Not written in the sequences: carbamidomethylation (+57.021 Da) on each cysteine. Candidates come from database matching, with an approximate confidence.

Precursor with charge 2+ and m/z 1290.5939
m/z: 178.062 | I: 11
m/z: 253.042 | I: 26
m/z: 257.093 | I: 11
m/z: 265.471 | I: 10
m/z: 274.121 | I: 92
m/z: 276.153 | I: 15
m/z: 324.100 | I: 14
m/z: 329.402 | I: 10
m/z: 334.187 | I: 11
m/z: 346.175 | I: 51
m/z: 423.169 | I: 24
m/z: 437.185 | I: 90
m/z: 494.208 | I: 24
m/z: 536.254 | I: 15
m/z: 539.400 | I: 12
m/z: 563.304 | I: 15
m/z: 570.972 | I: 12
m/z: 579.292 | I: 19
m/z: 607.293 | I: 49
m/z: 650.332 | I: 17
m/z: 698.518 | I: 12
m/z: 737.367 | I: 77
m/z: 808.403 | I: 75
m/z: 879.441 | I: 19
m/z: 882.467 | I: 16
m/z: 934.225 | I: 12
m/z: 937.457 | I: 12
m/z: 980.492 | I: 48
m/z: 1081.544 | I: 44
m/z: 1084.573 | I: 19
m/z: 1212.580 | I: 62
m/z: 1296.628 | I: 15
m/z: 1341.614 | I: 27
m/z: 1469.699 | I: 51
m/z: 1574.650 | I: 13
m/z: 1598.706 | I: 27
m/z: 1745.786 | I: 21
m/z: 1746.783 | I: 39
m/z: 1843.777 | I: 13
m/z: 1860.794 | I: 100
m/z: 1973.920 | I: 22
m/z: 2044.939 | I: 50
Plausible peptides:
#1 LCYVALDFEQEMTTAASSSSLEK | 0.99
PTMs: only the fixed ones | Calculated mass: 2579.1771 Da | Error: -1.5 ppm | Backbone bonds with an ion: 18 of 22 | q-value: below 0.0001 | Species: Nematostella vectensis | Stretches of unproven order: L1-C2, S19-L21, E22-K23
Annotation:
m/z: 178.062 | I: 11 none
m/z: 253.042 | I: 26 none
m/z: 257.093 | I: 11 none
m/z: 265.471 | I: 10 none
m/z: 274.121 | I: 92 b2+
m/z: 276.153 | I: 15 y2+
m/z: 324.100 | I: 14 int. CY
m/z: 329.402 | I: 10 none
m/z: 334.187 | I: 11 none
m/z: 346.175 | I: 51 none
m/z: 423.169 | I: 24 int. CYV
m/z: 437.185 | I: 90 b3+
m/z: 494.208 | I: 24 int. CYVA
m/z: 536.254 | I: 15 b4+
m/z: 539.400 | I: 12 none
m/z: 563.304 | I: 15 y5+
m/z: 570.972 | I: 12 none
m/z: 579.292 | I: 19 a5+
m/z: 607.293 | I: 49 b5+
m/z: 650.332 | I: 17 y6+
m/z: 698.518 | I: 12 none
m/z: 737.367 | I: 77 y7+
m/z: 808.403 | I: 75 y8+
m/z: 879.441 | I: 19 y9+
m/z: 882.467 | I: 16 none
m/z: 934.225 | I: 12 none
m/z: 937.457 | I: 12 none
m/z: 980.492 | I: 48 y10+
m/z: 1081.544 | I: 44 y11+
m/z: 1084.573 | I: 19 none
m/z: 1212.580 | I: 62 y12+
m/z: 1296.628 | I: 15 none
m/z: 1341.614 | I: 27 y13+
m/z: 1469.699 | I: 51 y14+
m/z: 1574.650 | I: 13 none
m/z: 1598.706 | I: 27 y15+
m/z: 1745.786 | I: 21 y16+
m/z: 1746.783 | I: 39 y16+ M+1
m/z: 1843.777 | I: 13 y17-NH3+
m/z: 1860.794 | I: 100 y17+
m/z: 1973.920 | I: 22 y18+
m/z: 2044.939 | I: 50 y19+

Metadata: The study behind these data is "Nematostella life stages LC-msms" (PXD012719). In terms of species, the sample is from Nematostella vectensis. Proteins were cut into peptides with trypsin. The mass spectrometer used was Q Exactive, with HCD as the fragmentation method.